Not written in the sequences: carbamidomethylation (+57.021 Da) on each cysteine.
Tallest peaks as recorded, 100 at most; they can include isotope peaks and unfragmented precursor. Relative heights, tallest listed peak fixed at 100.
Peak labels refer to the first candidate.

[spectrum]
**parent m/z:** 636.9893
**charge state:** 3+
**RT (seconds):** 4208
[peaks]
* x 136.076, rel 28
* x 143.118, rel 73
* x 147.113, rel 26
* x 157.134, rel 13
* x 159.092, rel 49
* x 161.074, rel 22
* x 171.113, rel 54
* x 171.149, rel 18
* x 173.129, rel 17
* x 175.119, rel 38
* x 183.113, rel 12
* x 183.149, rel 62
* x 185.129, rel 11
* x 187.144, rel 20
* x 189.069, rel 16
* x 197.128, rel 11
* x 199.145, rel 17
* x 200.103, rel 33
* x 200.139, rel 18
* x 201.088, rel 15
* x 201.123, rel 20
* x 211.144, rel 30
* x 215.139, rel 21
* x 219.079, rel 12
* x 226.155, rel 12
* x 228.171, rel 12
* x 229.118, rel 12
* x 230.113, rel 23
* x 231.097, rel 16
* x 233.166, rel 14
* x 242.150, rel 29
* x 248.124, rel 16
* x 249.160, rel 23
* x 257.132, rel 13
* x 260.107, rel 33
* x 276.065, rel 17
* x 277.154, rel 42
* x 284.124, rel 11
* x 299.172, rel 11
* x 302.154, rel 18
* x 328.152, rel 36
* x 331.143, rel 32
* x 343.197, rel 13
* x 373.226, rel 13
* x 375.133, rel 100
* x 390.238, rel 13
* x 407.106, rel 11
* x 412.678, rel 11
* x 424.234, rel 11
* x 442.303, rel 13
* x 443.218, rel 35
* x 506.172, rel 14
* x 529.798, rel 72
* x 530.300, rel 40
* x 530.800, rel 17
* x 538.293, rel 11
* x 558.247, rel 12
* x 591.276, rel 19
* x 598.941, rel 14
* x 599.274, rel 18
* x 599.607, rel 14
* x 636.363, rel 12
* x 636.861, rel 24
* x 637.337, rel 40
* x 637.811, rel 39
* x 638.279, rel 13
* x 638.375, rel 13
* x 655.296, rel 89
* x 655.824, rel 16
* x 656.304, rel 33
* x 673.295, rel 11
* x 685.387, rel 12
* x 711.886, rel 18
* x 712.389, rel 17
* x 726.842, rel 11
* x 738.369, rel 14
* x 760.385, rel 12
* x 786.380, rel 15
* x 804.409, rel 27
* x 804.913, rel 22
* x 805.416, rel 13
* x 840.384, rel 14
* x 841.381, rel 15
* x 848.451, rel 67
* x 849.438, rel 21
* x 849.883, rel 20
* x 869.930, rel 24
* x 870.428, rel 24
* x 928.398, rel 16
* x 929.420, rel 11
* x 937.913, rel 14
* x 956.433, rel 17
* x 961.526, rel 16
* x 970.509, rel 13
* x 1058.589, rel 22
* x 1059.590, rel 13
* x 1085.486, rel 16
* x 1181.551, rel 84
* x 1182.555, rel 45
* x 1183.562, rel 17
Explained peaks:
175.12: y1
443.22: y3
558.25: y4
655.30: y5
328.15: y5^2
841.38: y6
1181.55: y10
591.28: y10^2
804.41: y14^2
869.93: y15^2
171.11: b2
302.15: b3
412.68: y6-NH3^2
760.39: y13-NH3^2
143.12: a2
299.17: internal AQV
331.14: internal MAQ
159.09: Imm-W
656.30: y5 13C
804.91: y14^2 13C
805.42: y14^2 13C2
870.43: y15^2 13C
1182.56: y10 13C
1183.56: y10 13C2
Peptide matches:
  AVMAQVKPGVSWPDMHR (firm)
Mods: none | Chemical formula: C84H133N25O22S2 | Share of listed intensity explained: 33% | Bonds covered: 8 of 16 | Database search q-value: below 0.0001 | Measured neutral mass: 1907.946 Da

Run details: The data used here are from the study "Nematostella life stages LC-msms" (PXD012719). Origin (species): Nematostella vectensis. Digestion of the proteins employed trypsin. Acquired on Q Exactive with HCD.